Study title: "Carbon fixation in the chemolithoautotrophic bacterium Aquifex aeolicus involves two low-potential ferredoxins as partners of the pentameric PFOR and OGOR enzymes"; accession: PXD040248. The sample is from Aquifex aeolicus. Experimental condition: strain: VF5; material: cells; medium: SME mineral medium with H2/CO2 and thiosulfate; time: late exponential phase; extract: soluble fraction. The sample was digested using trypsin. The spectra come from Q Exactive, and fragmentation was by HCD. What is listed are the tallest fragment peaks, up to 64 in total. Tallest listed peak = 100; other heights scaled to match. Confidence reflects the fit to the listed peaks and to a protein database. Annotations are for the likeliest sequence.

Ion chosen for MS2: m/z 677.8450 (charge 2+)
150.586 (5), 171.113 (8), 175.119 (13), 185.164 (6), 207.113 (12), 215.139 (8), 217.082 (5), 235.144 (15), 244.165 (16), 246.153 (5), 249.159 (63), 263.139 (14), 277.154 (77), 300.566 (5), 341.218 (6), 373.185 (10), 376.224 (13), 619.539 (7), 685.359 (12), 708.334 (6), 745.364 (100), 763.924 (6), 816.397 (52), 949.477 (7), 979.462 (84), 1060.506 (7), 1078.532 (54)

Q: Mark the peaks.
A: y1 at 175.12, y6 at 745.36, y6²⁺ at 373.19, y7 at 816.40, y8 at 979.46, y9 at 1078.53, b2 at 277.15, b3 at 376.22, a2 at 249.16, int. YV-CO at 235.14, int. YV at 263.14

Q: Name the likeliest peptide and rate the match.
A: LYVYAPASWER - high, 99%

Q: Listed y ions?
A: y1, y6, y7, y8 and y9.

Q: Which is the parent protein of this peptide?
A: Isoleucine--tRNA ligase (ileS, O66651), residues 757 to 767.

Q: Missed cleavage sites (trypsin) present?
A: Missed cleavages: none.

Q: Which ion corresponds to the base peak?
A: mz=745.364; ion=y6; description=the last 6 residues (PASWER), charge 1+